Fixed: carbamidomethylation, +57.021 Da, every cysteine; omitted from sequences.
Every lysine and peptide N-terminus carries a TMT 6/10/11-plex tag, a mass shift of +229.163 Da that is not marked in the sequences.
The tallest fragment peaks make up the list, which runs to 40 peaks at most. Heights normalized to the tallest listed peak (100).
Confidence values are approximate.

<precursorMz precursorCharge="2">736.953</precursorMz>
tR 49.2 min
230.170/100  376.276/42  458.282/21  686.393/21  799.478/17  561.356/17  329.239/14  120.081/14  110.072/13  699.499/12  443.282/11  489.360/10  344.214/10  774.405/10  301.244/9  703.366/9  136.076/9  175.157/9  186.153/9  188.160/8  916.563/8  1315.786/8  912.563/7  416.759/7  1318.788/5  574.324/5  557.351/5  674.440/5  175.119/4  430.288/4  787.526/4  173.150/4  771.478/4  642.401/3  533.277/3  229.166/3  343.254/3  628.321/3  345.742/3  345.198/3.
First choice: VEVELLGQK
ID confidence: 0.99
Theoretical neutral mass: 1471.9016 Da
Intensity explained: 61%
Backbone bonds with an ion: 7 of 8
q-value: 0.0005
Organism: Danio rerio
Observed mass: 1471.891 Da
Order not fixed by the main ion series: G7-Q8
Fragment ions: cleaved tag 230.170 | y1 376.276 | b2 458.282 | b4 686.393 | b5 799.478 | y3 561.356 | b1 329.239 | a1 301.244 | y6 916.563 | b6 912.563 | b3 557.351 | y4 674.440 | a2 430.288 | y5 787.526 | a5 771.478

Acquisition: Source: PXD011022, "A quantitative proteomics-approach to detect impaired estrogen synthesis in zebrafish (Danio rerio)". The origin of the sample is Danio rerio. Zebrafish were exposed for 21 days to the aromatase inhibitor fadrozole at 0, 0.1, 1 and 10 µg/L in a fish short-term reproduction assay to link aromatase inhibition with reproductive effects. Liver and gonad proteomes of each sex were quantified by TMT-6plex, with the dose groups and replicates pooled into one multiplexed run per tissue. Recorded for this sample: material: testis; time: 21 days exposure. Digestion enzyme: trypsin. Spectrometer: Q Exactive.